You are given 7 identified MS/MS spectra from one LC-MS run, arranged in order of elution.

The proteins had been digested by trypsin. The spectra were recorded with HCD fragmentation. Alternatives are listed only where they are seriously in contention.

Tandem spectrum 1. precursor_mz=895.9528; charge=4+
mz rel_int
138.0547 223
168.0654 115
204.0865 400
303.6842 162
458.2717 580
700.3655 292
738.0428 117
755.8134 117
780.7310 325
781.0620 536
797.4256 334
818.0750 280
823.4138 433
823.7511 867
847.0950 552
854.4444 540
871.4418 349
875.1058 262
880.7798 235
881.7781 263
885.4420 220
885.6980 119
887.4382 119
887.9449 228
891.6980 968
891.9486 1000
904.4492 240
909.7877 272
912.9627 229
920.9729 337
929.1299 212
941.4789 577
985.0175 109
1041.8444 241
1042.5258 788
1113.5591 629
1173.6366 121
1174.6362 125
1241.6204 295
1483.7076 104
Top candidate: SRGPPRPRPAPAVGEAEDKENQQATSGPNQPSVR [90%]
Modifications: none
Intensity explained: 73%
Peak annotations:
y4+	458.27
y6+	700.37
b21+++	738.04
b22+++	780.73
b22+++ isotope	781.06
y7+	797.43
b23+++	823.41
b23+++ isotope	823.75
b24+++	847.10
y8+	854.44
b25+++	880.78
p-NH3++++	891.70
p-NH3++++ isotope	891.95
b26+++	909.79
b18++	920.97
y9+	941.48
b19++	985.02
b30+++	1041.84
y10+	1042.53
y11+	1113.56
y12+	1241.62
y14+	1483.71

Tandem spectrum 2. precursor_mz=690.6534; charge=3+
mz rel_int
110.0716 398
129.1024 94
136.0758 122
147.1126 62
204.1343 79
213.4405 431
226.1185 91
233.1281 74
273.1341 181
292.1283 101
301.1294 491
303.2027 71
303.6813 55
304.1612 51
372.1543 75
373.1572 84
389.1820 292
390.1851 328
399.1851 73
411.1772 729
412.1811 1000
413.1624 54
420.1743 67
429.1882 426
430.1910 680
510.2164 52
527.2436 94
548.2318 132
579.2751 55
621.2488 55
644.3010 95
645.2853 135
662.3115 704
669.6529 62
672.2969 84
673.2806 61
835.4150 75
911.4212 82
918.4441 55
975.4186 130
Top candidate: QLRADM[+15.9949]EDLM[+15.9949]SSKDDVGK [90%]
Modifications: oxidation on M6 and oxidation on M10
Intensity explained: 7%
Peak annotations:
y1-H2O+	129.10
y1+	147.11
y2+	204.13
y3+	303.20
y8+	835.42
b8-CH4SO+	911.42
b8+	975.42

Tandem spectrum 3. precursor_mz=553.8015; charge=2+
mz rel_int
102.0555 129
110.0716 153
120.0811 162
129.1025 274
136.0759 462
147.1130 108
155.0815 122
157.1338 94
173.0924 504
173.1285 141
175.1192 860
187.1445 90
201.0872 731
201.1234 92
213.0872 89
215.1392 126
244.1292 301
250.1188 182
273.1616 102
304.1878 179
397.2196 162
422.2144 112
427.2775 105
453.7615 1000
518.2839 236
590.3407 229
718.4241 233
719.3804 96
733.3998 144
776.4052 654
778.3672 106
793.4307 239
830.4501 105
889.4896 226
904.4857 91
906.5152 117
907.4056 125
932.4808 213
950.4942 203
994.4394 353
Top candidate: AELGEYIRR [99%]
Modifications: none
Intensity explained: 65%
Peak annotations:
imm(E)	102.06
imm(Y)	136.08
a2+	173.09
y1+	175.12
b2+	201.09
y4++	304.19
y6++	397.22
y3-NH3+	427.28
y7++	453.76
y8++	518.28
y4-NH3+	590.34
y5-NH3+	719.38
y6-NH3+	776.41
y6+	793.43
y7-NH3+	889.49
a8+	904.49
y7+	906.52
b8+	932.48

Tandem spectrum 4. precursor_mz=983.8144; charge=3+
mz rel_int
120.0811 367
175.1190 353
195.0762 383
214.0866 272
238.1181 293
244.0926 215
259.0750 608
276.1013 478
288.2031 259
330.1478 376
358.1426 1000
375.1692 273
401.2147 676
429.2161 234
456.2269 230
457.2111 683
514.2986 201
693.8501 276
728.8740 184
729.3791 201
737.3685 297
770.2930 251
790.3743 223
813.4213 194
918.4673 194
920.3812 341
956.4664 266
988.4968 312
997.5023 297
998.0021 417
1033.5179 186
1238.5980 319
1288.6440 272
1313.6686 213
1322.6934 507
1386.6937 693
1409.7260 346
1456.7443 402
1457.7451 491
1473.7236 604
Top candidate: QM[+15.9949]VVLEEEFQNISPEELKM[+15.9949]ELPER [90%]
Modifications: oxidation on M2 and oxidation on M19
Intensity explained: 60%
Peak annotations:
imm(F)	120.08
y1+	175.12
b2-NH3+	259.08
b2+	276.10
b3-NH3+	358.14
b3+	375.17
y3+	401.21
b4-H2O+	456.23
b4-NH3+	457.21
y4+	514.30
y11++	693.85
y12++	737.37
y6+	790.37
y7+	918.47
y16++	988.50
y20++	1238.60
y11-CH4SO+	1322.69
y11+	1386.69
y12-CH4SO+	1409.73
y12+	1473.72

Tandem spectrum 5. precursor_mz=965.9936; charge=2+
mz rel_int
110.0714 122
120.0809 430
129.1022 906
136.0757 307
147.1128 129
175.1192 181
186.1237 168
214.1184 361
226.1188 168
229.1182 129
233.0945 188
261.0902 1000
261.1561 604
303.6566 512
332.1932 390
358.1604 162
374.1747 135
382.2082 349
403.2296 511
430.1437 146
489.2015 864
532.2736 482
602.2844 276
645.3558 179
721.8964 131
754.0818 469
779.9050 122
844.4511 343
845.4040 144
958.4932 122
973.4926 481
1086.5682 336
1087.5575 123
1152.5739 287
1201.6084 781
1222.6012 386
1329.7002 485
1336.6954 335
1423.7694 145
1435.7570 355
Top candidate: MEIDLKDLEAQIEAANK [99%]
Modifications: none
Intensity explained: 61%
Peak annotations:
y1-H2O+	129.10
y1+	147.11
ID internal	229.12
a2+	233.09
b2+	261.09
y2+	261.16
y3+	332.19
EID internal	358.16
b3+	374.17
y4+	403.23
b4+	489.20
y5+	532.27
b5+	602.28
y6+	645.36
y13++	721.90
y8+	844.45
b7+	845.40
b8+	958.49
y9+	973.49
y11+	1201.61
y12+	1329.70

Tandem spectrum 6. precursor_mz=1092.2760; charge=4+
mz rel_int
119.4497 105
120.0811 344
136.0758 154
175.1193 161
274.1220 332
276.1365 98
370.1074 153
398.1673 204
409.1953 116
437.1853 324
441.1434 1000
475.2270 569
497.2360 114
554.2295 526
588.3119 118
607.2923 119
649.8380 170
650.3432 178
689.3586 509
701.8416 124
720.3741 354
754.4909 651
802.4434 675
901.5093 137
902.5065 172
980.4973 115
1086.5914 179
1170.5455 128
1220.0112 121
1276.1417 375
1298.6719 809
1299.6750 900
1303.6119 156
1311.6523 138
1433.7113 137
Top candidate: LC[+57.0215]YVALDFEQEM[+15.9949]ATVASSSSLEKSYELPDGQVITIGNER [90%]
Modifications: carbamidomethylation on C2 and oxidation on M12
Intensity explained: 62%
Peak annotations:
imm(F)	120.08
imm(Y)	136.08
y1+	175.12
b2+	274.12
PDGQ internal	398.17
a3+	409.20
b3+	437.19
y4+	475.23
PDGQV internal	497.24
y5+	588.31
b5+	607.29
y12++	649.84
y12++ isotope	650.34
y6+	689.36
b6+	720.37
y7+	802.44
y8+	901.51
y10+	1086.59
y12+	1298.67
y12+ isotope	1299.68

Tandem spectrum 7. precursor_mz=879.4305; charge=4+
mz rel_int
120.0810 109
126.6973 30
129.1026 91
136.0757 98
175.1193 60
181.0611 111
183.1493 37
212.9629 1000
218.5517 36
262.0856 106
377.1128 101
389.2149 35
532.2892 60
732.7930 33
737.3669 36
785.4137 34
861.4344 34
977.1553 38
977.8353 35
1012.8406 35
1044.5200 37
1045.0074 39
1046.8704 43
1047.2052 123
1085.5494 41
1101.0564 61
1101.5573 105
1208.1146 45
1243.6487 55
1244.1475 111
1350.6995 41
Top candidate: NM[+15.9949]DPLNDNVATLLHQSSDRFVAELWKDVDR [90%]
Modifications: oxidation on M2
Intensity explained: 35%
Peak annotations:
imm(F)	120.08
y1+	175.12
b2+	262.09
b3+	377.11
y3+	389.21
y17++	1044.52
y27+++	1046.87
y27+++ isotope	1047.21
y18++	1101.06
y18++ isotope	1101.56
y20++	1208.11
y21++	1243.65
y21++ isotope	1244.15